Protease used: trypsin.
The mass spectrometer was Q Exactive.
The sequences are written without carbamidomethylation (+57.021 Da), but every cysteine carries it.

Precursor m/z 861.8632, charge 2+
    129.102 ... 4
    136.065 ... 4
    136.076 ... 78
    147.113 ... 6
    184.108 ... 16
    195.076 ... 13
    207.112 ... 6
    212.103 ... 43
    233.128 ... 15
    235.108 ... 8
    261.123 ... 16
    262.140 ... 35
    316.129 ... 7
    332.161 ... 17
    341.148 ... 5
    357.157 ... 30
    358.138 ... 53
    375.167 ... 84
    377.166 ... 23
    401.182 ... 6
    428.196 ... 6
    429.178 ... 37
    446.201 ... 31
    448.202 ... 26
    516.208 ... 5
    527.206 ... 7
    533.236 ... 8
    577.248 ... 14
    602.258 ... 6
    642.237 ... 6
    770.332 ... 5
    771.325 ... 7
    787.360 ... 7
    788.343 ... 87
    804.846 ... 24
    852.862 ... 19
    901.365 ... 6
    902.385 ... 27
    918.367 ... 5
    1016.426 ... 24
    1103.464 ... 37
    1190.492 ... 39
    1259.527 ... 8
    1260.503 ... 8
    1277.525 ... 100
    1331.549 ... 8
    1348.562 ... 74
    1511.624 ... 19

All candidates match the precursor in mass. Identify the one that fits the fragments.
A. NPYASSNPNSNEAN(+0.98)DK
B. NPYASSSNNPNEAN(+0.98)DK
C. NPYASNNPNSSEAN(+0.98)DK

B, NPYASSSNNPNEAN(+0.98)DK.

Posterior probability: 99%
Annotation: 129.102 = y1-18, 136.076 = imm Y, 147.113 = y1, 184.108 = a2, 195.076 = b2-17, 207.112 = int YA-28, 212.103 = b2, 233.128 = int PY-28, 235.108 = int YA, 261.123 = int PY, 262.140 = y2, 316.129 = int SNN, 332.161 = int PYA, 341.148 = int PNE, 357.157 = b3-18, 358.138 = b3-17, 375.167 = b3, 377.166 = y3, 428.196 = b4-18, 429.178 = b4-17, 446.201 = b4, 448.202 = y4, 516.208 = b5-17, 527.206 = int PNEAN(+0.98), 533.236 = b5, 577.248 = y5, 602.258 = b6-18, 642.237 = int PNEAN(+0.98)D, 770.332 = y7-18, 788.343 = y7, 804.846 = y15^2+, 852.862 = p-18^2+, 902.385 = y8, 918.367 = b9-17, 1016.426 = y9, 1103.464 = y10, 1190.492 = y11, 1260.503 = y12-17, 1277.525 = y12, 1348.562 = y13, 1511.624 = y14